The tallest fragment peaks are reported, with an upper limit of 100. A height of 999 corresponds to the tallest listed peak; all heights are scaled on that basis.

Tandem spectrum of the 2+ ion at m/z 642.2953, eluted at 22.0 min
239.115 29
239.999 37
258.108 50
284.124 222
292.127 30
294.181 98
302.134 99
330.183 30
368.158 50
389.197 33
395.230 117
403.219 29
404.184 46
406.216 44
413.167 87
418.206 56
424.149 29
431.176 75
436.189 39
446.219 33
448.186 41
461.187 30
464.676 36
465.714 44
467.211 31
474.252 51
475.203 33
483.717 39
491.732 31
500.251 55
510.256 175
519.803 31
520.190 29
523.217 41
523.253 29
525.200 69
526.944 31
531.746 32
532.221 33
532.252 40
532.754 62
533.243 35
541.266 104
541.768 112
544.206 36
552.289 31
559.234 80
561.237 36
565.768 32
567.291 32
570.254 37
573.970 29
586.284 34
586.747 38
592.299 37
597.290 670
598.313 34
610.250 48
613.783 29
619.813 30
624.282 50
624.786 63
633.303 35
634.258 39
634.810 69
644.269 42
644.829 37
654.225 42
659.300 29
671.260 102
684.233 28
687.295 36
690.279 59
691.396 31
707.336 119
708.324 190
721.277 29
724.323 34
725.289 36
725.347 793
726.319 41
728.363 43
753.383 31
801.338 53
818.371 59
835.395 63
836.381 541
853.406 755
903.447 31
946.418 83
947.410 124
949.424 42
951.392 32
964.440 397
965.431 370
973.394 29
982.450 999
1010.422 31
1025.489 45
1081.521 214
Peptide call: DSVEQQSDTFK
Confidence: very high, 99%
Mods: none
Elemental formula: C53H82N14O23
Error: +6.5 ppm
Bond coverage: 8 of 10
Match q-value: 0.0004
Observed mass: 1282.576 Da
Order not fixed by the main ion series: D1-S2, F10-K11
Assignments:
y2: 294.181
y3: 395.230
y4: 510.256
y5: 597.290
y6: 725.347
y7: 853.406
y8: 982.450
y8²⁺: 491.732
y9: 1081.521
y9²⁺: 541.266
b3: 302.134
b4: 431.176
b5: 559.234
b6: 687.295
y6-H2O: 707.336
y6-NH3: 708.324
y7-H2O: 835.395
y7-NH3: 836.381
y7-H2O²⁺: 418.206
y8-H2O: 964.440
y8-NH3: 965.431
y9-H2O²⁺: 532.252
y9-NH3²⁺: 532.754
b3-H2O: 284.124
b4-H2O: 413.167
a6: 659.300
int EQ: 258.108
y9²⁺ 13C: 541.768

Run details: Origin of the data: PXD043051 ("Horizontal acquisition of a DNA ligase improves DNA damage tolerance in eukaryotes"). The sample comes from Adineta vaga. Proteins were proteolysed with trypsin. The instrument was timsTOF Pro.